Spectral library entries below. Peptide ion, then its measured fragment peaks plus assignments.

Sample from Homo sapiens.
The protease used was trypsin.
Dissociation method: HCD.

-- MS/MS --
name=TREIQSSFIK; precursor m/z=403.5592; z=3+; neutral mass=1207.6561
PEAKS
101.071 / 53 immonium Q
102.055 / 14 immonium E
104.053 / 9
110.072 / 21
120.081 / 92 immonium F
129.066 / 16
129.102 / 82 y1-H2O
130.086 / 40 y1-NH3
136.076 / 34
147.113 / 76 y1
169.133 / 20
175.119 / 30
176.019 / 15
183.077 / 13
185.165 / 35
194.102 / 10 b3²⁺
197.128 / 20
200.103 / 21
204.134 / 38 y3²⁺
227.642 / 16
233.164 / 10
236.647 / 67
241.129 / 22 b2-NH3
258.156 / 25 b2
260.196 / 37 y2
278.154 / 22
296.166 / 12
296.667 / 33
304.129 / 33 internal SSF-H2O
317.140 / 14
319.161 / 25
322.139 / 22 internal SSF
338.181 / 13
359.203 / 32 a3
369.190 / 9 b3-H2O
371.239 / 11
386.213 / 9
387.199 / 100 b3
389.250 / 18
395.202 / 13
396.206 / 13
405.176 / 9
407.268 / 17 y3
430.192 / 12
436.212 / 12
448.204 / 14
456.229 / 10
464.207 / 83
472.288 / 34 a4
494.300 / 21 y4
495.277 / 11
500.283 / 74 b4
502.338 / 10
517.309 / 42
547.272 / 23
581.329 / 71 y5
591.324 / 20
592.327 / 41
605.331 / 19
628.341 / 12 b5
632.333 / 11
660.327 / 22
674.352 / 15
692.361 / 34 y6-NH3
ID confidence: secure

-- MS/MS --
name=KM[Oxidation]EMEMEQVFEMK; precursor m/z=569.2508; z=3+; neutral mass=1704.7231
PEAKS
120.081 / 21 immonium F
129.066 / 11
129.103 / 20 y1-H2O
130.050 / 8
130.087 / 10 y1-NH3
147.113 / 21 y1
167.082 / 6
183.113 / 6
195.114 / 6
212.140 / 7 b2-CH4SO
219.150 / 7 internal VF-CO
233.096 / 10 internal EM-CO
240.099 / 19 internal EQ-H2O
243.081 / 8 internal EM-H2O
247.145 / 10 internal VF
249.124 / 6 internal FE-CO
258.108 / 8 internal EQ
260.143 / 7 y2-H2O
261.091 / 24 internal EM
276.139 / 6 b2
277.087 / 5 internal M[Oxidation]E
277.118 / 32 internal FE
278.154 / 65 y2
339.167 / 8
351.651 / 6
358.177 / 6 internal VFE-H2O
372.121 / 5 internal EME-H2O
376.188 / 16 internal VFE
382.195 / 9 y6-H2O²⁺
387.169 / 5 b3-H2O
389.188 / 28 y3-H2O
390.134 / 6 internal EME
405.181 / 11 b3
407.198 / 22 y3
463.179 / 7 b7²⁺
472.226 / 7 b4-CH4SO
486.237 / 8
487.221 / 6
504.245 / 6 internal EQVF
516.215 / 6
518.208 / 6 b4-H2O
536.221 / 23 b4
537.157 / 6
554.266 / 100 y4
583.256 / 5
601.266 / 17 b5-CH4SO
647.254 / 18 b5-H2O
653.334 / 65 y5
665.265 / 95 b5
667.263 / 11
720.307 / 6
732.306 / 13 b6-CH4SO
763.383 / 10 y6-H2O
764.368 / 43 y6-NH3
778.294 / 8 b6-H2O
781.393 / 40 y6
796.305 / 55 b6
861.346 / 8 b7-CH4SO
875.400 / 18
892.423 / 14 y7-H2O
910.436 / 26 y7
925.350 / 20 b7
989.411 / 7 b8-CH4SO
1053.407 / 18 b8
ID confidence: secure

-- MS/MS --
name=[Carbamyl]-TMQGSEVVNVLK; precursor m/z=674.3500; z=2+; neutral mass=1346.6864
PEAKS
101.071 / 19 immonium Q
102.055 / 5 immonium E
110.071 / 6
113.071 / 7
120.081 / 12
129.102 / 24 y1-H2O
130.065 / 4
130.086 / 7 y1-NH3
133.043 / 4
136.076 / 10
139.087 / 3
141.102 / 5
143.118 / 2
147.113 / 12 y1
157.097 / 100
158.102 / 3
159.077 / 2
169.097 / 3
173.128 / 17
175.119 / 8
185.129 / 4
186.087 / 2
197.129 / 2
200.140 / 3
201.123 / 7
214.118 / 4
221.127 / 7
240.134 / 4
241.064 / 4
248.106 / 13 a2
260.196 / 10 y2
270.145 / 2
276.071 / 2
276.101 / 43 b2
303.112 / 4
313.188 / 2 internal VVN
338.181 / 4
359.264 / 3 y3
404.158 / 5 b3
473.306 / 12 y4
484.205 / 4
527.799 / 5 y10-H2O²⁺
572.376 / 10 y5
583.274 / 2
606.300 / 4
620.802 / 5
623.824 / 2
648.303 / 2
655.388 / 4
658.414 / 8
671.443 / 4 y6
685.352 / 3
697.315 / 4
796.372 / 6
800.486 / 2 y7
887.520 / 6 y8
888.506 / 2
908.466 / 2
944.541 / 26 y9
1050.516 / 2
1054.580 / 4 y10-H2O
1055.580 / 19 y10-NH3
1072.601 / 21 y10
1099.308 / 3
ID confidence: secure